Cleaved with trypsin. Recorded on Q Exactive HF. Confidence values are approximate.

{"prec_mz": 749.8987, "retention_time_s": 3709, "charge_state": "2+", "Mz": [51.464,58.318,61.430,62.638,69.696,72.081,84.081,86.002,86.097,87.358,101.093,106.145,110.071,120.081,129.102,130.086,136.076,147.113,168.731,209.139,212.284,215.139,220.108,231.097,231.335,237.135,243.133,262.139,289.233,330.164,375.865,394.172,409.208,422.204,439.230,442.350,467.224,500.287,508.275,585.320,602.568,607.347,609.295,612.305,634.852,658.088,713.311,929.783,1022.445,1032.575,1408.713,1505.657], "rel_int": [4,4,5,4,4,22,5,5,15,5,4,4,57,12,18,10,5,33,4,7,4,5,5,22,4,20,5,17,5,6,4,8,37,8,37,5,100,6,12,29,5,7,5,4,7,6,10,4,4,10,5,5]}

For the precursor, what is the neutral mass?
Evaluating 2 × (m/z − 1.00728) gives 1497.783 Da.

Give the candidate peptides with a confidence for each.
1. TEVHPSGAIVVFDK - 99%

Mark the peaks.
V immonium 72.081; K-17 immonium 84.081; L/I immonium 86.097; H immonium 110.071; F immonium 120.081; y1-18 129.102; y1-17 130.086; y1 147.113; int VH-28 209.139; b2 231.097; int VH 237.135; y2 262.139; b3 330.164; y3 409.208; a4 439.230; b4 467.224; y4 508.275; y11^2 585.320; y5 607.347; y12^2 634.852; y10 1032.575

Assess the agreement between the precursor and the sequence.
Theoretical m/z = 749.8986, thus error = +0.1 ppm.